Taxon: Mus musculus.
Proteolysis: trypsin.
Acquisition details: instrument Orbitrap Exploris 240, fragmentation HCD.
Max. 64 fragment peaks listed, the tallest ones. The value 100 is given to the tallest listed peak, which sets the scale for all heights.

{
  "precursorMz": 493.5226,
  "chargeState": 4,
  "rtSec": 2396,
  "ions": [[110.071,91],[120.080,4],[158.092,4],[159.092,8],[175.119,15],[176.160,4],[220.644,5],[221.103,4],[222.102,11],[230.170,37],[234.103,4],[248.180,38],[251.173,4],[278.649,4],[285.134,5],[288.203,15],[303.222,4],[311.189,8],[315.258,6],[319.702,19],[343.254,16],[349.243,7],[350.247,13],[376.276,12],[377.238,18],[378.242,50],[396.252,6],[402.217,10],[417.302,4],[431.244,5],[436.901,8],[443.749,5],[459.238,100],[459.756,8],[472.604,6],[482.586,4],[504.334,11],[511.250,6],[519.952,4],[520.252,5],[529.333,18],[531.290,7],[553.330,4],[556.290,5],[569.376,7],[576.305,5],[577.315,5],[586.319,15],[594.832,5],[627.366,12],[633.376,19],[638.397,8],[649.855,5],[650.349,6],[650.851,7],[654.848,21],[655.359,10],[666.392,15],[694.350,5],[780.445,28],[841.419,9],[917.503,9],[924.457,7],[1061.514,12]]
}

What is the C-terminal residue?
Lysine (K)

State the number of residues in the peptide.
14 residues long.

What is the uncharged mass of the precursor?
It comes to 1970.061 Da, via (m/z − 1.00728) × 4.

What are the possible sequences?
[TMT6plex]-GDGPVQGTIHFEQK[TMT6plex] (confident, 99%)

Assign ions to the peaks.
376.276: y1
504.334: y2
633.376: y3
780.445: y4
917.503: y5
594.832: y8++
472.604: y10+++
402.217: b2
459.238: b3
556.290: b4
655.359: b5
586.319: y8-NH3++
649.855: y9-H2O++
650.349: y9-NH3++
924.457: b8-NH3
431.244: a3
627.366: a5
285.134: internal-HF
110.071: imm. H
120.080: imm. F
230.170: intact tag
650.851: y9-NH3++ isotope

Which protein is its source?
Superoxide dismutase [Cu-Zn] (Sod1, P08228), residues 11 to 24.